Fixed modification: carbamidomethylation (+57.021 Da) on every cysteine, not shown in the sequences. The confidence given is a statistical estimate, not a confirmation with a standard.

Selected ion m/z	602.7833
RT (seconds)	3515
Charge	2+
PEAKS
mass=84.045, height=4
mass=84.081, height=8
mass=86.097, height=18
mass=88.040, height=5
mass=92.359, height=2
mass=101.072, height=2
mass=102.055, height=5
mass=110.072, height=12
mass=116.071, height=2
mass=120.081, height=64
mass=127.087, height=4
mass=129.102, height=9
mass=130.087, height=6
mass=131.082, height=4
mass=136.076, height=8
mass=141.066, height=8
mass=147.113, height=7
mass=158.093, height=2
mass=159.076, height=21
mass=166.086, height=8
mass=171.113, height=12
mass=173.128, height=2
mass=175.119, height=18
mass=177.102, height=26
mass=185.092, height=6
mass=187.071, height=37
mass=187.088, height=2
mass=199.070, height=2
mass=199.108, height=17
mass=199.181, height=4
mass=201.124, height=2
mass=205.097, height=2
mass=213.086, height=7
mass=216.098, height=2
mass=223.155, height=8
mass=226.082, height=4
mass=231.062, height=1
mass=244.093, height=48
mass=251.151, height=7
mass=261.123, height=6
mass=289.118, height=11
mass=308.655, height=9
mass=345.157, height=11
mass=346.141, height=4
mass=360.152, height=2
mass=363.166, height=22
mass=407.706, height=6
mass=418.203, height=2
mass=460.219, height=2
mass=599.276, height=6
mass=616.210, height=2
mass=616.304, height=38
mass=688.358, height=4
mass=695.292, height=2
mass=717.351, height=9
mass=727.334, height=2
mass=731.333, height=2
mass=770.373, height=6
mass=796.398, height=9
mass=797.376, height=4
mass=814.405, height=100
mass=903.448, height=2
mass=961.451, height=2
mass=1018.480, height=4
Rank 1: GEGFPTPTNER
Estimated confidence: 99%
Elemental formula: C51H77N15O19 | Monoisotopic mass: 1203.5520 Da | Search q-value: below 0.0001 | Measured neutral mass: 1203.552 Da
Peaks accounted for:
y7: 814.405
imm(F): 120.081
b3: 244.093
y5: 616.304
b2: 187.071
int GF-28: 177.102
a2: 159.076
y1: 175.119
int PT: 199.108
int PT-28: 171.113
y5^2: 308.655
y6: 717.351
y7-18: 796.398
y5-17: 599.276
y7^2: 407.706
imm(E): 102.055
imm(E-18): 84.045
y7-17: 797.376
b3-18: 226.082
y1-17: 158.093
int GF: 205.097
y3: 418.203
a3: 216.098

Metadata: The sample was obtained from Glycine max. The peptides result from digestion with trypsin. Source instrument: Q Exactive HF.